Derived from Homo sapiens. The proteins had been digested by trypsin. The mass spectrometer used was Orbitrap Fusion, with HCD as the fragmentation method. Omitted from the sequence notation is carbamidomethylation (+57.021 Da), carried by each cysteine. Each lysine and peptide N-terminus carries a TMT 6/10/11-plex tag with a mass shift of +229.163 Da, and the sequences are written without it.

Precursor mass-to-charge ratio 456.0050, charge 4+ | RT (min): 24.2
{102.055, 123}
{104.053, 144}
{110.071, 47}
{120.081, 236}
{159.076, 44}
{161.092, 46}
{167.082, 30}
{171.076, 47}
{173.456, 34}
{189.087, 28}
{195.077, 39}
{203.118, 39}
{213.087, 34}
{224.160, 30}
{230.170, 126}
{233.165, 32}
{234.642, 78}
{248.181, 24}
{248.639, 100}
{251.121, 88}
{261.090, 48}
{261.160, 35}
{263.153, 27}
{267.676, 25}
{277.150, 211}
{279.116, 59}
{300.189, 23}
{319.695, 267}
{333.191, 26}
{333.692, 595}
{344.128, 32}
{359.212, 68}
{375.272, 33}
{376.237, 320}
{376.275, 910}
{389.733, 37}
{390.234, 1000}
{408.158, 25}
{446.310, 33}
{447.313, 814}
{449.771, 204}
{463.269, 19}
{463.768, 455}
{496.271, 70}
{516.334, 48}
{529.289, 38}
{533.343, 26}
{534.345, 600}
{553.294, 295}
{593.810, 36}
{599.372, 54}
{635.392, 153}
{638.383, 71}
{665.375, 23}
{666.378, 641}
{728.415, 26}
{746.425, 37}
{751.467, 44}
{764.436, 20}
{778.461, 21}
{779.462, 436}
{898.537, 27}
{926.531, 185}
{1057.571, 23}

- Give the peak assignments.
  imm(E) at 102.055, imm(M) at 104.053, imm(H) at 110.071, imm(F) at 120.081, SA internal at 159.076, TS-CO internal at 161.092, TS-H2O internal at 171.076, TS internal at 189.087, y2++ at 224.160, cleaved tag at 230.170, IF-CO internal at 233.165, b2++ at 248.639, FM-CO internal at 251.121, ME internal at 261.090, IF internal at 261.160, y3++ at 267.676, b3++ at 277.150, FM internal at 279.116, b4++ at 333.692, b1 at 359.212, y1 at 376.275, b5++ at 390.234, FME internal at 408.158, y2 at 447.313, b6++ at 463.768, b2 at 496.271, y3-H2O at 516.334, b7++ at 529.289, y3 at 534.345, b3 at 553.294, b8++ at 593.810, y4 at 635.392, a4 at 638.383, b4 at 666.378, y5-H2O at 746.425, a5 at 751.467, y5 at 764.436, b5 at 779.462, a6 at 898.537, b6 at 926.531, b7 at 1057.571

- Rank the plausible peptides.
  EHGLIFMETSAK
Assignment confidence: 99%